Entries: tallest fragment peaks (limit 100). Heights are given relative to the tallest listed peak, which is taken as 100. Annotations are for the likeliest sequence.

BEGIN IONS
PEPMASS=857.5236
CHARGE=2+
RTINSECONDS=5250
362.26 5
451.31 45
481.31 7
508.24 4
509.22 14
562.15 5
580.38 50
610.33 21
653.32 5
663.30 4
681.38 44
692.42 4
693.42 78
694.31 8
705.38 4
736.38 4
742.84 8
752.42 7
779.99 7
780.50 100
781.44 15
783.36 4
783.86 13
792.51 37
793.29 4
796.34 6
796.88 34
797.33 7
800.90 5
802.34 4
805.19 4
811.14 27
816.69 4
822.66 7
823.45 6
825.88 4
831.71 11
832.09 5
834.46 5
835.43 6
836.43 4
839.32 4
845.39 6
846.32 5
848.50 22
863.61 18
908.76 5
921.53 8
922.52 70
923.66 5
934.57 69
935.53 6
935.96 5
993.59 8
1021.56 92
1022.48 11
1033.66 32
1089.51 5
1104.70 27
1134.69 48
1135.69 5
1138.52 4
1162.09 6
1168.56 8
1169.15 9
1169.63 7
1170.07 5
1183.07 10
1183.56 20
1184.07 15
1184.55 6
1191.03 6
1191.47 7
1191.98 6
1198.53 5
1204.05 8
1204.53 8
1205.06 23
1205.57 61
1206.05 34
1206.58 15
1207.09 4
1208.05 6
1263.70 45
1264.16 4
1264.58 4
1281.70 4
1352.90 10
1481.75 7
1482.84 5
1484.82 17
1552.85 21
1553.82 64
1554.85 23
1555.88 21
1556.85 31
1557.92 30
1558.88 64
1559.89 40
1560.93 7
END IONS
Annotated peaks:
451.31 → y1
580.38 → y2
693.42 → y3
792.51 → y4
863.61 → y5
934.57 → y6
1033.66 → y7
1104.70 → y8
1205.57 → y9
1352.90 → y10
362.26 → b1
509.22 → b2
610.33 → b3
681.38 → b4
780.50 → b5
922.52 → b7
1021.56 → b8
1134.69 → b9
1263.70 → b10
663.30 → b4-H2O
481.31 → a2
653.32 → a4
752.42 → a5
993.59 → a8
848.50 → p-H2O 2+
694.31 → y3 isotope
781.44 → b5 isotope
923.66 → b7 isotope
935.53 → y6 isotope
1022.48 → b8 isotope
1135.69 → b9 isotope
Top candidate: (+304.21)-GFTAVAAVIEK(+304.21) (0.99)
Molecular formula: C67[13C]14H134N14[15N]4O21 | Calculated mass: 1713.0322 Da | Precursor error: +0.3 ppm | Protein match: Phosphoenolpyruvate-dihydroxyacetone phosphotransferase, ADP-binding subunit DhaL (KY5_0812, A0A291Q251) | Species: Streptomyces formicae

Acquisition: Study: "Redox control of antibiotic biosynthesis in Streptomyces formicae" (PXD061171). Sample species: Streptomyces formicae. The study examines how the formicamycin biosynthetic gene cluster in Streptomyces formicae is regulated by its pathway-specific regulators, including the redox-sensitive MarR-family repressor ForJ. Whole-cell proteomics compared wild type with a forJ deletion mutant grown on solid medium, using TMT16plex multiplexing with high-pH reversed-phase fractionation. Protein digestion was performed with trypsin. Which instrument and fragmentation? Orbitrap Eclipse and CID. Fragment tolerance: 0.5 m/z.